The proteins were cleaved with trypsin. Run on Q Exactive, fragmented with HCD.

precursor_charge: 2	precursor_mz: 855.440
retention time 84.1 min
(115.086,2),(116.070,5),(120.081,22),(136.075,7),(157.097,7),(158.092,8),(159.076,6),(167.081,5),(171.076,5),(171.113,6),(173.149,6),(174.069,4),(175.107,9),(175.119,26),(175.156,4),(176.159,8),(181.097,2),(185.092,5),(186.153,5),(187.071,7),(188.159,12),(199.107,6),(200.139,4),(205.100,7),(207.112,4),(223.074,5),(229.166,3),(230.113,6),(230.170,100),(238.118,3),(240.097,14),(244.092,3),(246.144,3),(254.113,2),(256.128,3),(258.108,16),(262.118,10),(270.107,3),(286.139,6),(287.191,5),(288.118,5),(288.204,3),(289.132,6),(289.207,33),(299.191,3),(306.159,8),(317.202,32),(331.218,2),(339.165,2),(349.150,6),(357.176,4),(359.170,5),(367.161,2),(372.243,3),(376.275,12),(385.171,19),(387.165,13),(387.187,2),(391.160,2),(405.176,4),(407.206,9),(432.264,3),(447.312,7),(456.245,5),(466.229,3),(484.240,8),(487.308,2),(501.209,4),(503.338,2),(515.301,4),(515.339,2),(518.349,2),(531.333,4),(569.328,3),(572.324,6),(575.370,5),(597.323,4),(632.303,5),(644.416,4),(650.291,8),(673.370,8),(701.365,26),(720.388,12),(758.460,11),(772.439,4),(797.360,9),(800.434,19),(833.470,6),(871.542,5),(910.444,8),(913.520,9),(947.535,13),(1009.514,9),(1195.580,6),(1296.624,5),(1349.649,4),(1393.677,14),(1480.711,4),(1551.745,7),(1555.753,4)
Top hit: (+229.16)-SPTGEVIFGGETMR (prob. 0.99)
PTMs: a TMT 6/10/11-plex tag on the N-terminus; Formula: C71[13C]4H121N18[15N]O24S; Share of listed intensity explained: 56%; Bond coverage: 11 of 13; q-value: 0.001
Peak assignments: 120.081 F immonium | 158.092 y1-NH3 | 175.119 y1 | 230.170 intact tag | 238.118 int PTG-H2O | 244.092 int GGE | 256.128 int PTG | 262.118 int FGG | 270.107 int TGE-H2O | 286.139 int GEV | 288.118 int TGE | 289.132 y2-NH3 | 289.207 a1 | 306.159 y2 | 317.202 b1 | 385.171 int PTGE | 387.187 int TGEV | 391.160 int FGGE | 407.206 y3 | 484.240 int PTGEV | 487.308 a3 | 515.301 b3 | 572.324 b4 | 597.323 int PTGEVI | 650.291 y6 | 673.370 a5 | 701.365 b5 | 772.439 a6 | 797.360 y7 | 800.434 b6 | 910.444 y8 | 913.520 b7 | 1009.514 y9 | 1195.580 y11 | 1296.624 y12 | 1393.677 y13